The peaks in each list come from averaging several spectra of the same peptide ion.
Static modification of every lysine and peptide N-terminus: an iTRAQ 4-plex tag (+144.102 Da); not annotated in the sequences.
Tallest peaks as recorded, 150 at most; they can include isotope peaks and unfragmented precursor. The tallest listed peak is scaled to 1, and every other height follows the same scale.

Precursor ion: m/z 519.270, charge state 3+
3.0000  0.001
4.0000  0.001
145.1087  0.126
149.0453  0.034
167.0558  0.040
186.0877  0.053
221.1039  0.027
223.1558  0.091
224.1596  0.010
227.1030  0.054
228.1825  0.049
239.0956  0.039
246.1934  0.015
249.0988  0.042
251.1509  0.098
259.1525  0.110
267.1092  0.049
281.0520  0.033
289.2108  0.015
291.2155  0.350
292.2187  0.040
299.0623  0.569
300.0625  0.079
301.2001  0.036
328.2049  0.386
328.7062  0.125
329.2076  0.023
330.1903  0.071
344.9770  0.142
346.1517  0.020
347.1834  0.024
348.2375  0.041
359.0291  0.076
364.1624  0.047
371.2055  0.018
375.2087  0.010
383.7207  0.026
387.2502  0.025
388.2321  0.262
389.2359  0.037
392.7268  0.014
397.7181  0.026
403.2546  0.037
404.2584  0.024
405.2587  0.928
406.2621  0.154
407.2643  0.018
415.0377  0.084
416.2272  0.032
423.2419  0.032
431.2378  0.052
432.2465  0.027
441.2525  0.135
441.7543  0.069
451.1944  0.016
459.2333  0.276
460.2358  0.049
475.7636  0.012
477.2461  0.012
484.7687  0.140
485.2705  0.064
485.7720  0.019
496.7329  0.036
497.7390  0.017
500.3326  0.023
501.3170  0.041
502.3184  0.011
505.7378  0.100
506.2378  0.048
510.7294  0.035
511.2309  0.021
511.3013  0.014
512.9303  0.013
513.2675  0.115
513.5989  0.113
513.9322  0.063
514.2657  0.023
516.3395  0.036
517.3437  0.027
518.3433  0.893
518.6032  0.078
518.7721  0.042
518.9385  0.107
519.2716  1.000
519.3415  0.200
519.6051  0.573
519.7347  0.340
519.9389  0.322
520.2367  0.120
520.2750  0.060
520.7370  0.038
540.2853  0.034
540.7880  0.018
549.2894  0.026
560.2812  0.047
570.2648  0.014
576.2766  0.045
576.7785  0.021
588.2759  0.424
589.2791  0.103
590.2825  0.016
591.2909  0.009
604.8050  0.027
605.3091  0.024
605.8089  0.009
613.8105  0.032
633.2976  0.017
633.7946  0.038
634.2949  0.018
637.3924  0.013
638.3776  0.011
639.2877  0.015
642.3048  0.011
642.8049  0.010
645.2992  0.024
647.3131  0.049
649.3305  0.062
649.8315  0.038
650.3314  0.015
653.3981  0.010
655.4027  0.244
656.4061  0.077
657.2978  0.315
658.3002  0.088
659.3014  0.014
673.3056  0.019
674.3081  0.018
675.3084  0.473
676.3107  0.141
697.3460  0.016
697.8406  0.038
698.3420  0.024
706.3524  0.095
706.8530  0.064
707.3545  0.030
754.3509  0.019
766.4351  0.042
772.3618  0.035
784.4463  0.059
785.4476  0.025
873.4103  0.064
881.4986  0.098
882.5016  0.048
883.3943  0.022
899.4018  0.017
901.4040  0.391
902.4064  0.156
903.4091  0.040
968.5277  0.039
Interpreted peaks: 145.1087: whole tag | 223.1558: internal HL-28 | 224.1596: internal HL-28 iso1 | 227.1030: internal PE | 249.0988: internal EH-18 | 251.1509: internal HL | 259.1525: b1 | 267.1092: internal EH | 291.2155: y1 | 292.2187: y1 iso1 | 328.2049: y4^2 | 328.7062: y4^2 iso1 | 329.2076: y4^2 iso2 | 330.1903: b2 | 346.1517: internal PEH-18 | 364.1624: internal PEH | 383.7207: y5-18^2 | 387.2502: y2-18 | 388.2321: y2-17 | 389.2359: y2-17 iso1 | 392.7268: y5^2 | 405.2587: y2 | 406.2621: y2 iso1 | 407.2643: y2 iso2 | 431.2378: a3 | 432.2465: y6-18^2 | 441.2525: y6^2 | 441.7543: y6^2 iso1 | 451.1944: internal SPEH | 459.2333: b3 | 460.2358: b3 iso1 | 475.7636: y7-18^2 | 477.2461: internal PEHL | 484.7687: y7^2 | 485.2705: y7^2 iso1 | 485.7720: y7^2 iso2 | 500.3326: y3-18 | 501.3170: y3-17 | 502.3184: y3-17 iso1 | 510.7294: b8-18^2 | 511.2309: b8-18^2 iso1 | 513.2675: precursor-18^3 | 513.5989: precursor-18^3 iso1 | 513.9322: precursor-18^3 iso2 | 514.2657: precursor-18^3 iso3 | 519.2716: precursor^3 | 519.6051: precursor^3 iso1 | 519.9389: precursor^3 iso2 | 520.2750: precursor^3 iso3 | 540.2853: y8-18^2 | 540.7880: y8-18^2 iso1 | 549.2894: y8^2 | 560.2812: a4 | 570.2648: b4-18 | 576.2766: b9^2 | 576.7785: b9^2 iso1 | 588.2759: b4 | 589.2791: b4 iso1 | 590.2825: b4 iso2 | 591.2909: internal PEHLN | 604.8050: y9-18^2 | 605.3091: y9-18^2 iso1 | 605.8089: y9-18^2 iso2 | 613.8105: y9^2 | 633.2976: b10^2 | 637.3924: y4-18 | 638.3776: y4-17 | 647.3131: a5 | 649.3305: y10^2 | 649.8315: y10^2 iso1 | 650.3314: y10^2 iso2 | 655.4027: y4 | 656.4061: y4 iso1 | 657.2978: b5-18 | 658.3002: b5-18 iso1 | 659.3014: b5-18 iso2 | 675.3084: b5 | 676.3107: b5 iso1 | 754.3509: b6-18 | 766.4351: y5-18 | 772.3618: b6 | 784.4463: y5 | 785.4476: y5 iso1 | 873.4103: a7 | 881.4986: y6 | 882.5016: y6 iso1 | 883.3943: b7-18 | 901.4040: b7 | 902.4064: b7 iso1 | 903.4091: b7 iso2 | 968.5277: y7
Peptide: NAEESPEHLNK, very strong
Chemical formula: C60[13C]6H106N18[15N]2O23
Intensity explained: 71%
Cleavages seen: 9 of 10
Source protein: Falcilysin (FLN, Q76NL8)
Position in protein: 629-639
Protein's organism: Plasmodium falciparum
Stretches of unproven order: H8-L9

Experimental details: The sample originates from Plasmodium falciparum. Fragmentation mode: HCD.